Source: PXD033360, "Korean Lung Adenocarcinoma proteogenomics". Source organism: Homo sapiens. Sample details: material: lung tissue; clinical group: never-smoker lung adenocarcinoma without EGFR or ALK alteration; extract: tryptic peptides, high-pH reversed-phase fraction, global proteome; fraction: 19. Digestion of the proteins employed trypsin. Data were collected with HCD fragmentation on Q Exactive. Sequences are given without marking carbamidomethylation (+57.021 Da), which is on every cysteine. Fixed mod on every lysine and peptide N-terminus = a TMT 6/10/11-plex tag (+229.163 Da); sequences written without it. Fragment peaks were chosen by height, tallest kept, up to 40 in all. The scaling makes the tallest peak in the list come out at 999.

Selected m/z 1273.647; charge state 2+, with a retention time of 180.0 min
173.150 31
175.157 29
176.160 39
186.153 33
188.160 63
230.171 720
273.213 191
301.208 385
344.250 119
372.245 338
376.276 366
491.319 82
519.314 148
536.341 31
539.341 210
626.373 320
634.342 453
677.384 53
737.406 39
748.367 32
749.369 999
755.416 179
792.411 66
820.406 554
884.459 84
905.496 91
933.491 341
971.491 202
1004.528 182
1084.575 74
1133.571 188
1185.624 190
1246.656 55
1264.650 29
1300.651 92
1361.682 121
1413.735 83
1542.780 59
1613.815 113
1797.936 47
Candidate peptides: {"AAFDDAIAELDTLSEESYK": 0.99}
Formula: C107[13C]8H178N22[15N]2O40
Backbone bonds with an ion: 18 of 18
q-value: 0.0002
Source protein: 14-3-3 protein epsilon (YWHAE, P62258)
Taxon: Homo sapiens
Measured neutral mass: 2545.279 Da
Marked peaks: 230.171 intact tag, 273.213 a1, 301.208 b1, 344.250 a2, 372.245 b2, 376.276 y1, 491.319 a3, 519.314 b3, 539.341 y2, 626.373 y3, 634.342 b4, 737.406 y4-H2O, 749.369 b5, 755.416 y4, 792.411 a6, 820.406 b6, 884.459 y5, 905.496 a7, 933.491 b7, 971.491 y6, 1004.528 b8, 1084.575 y7, 1133.571 b9, 1185.624 y8, 1246.656 b10, 1264.650 p-H2O++, 1300.651 y9, 1361.682 b11, 1413.735 y10, 1542.780 y11, 1613.815 y12, 1797.936 y14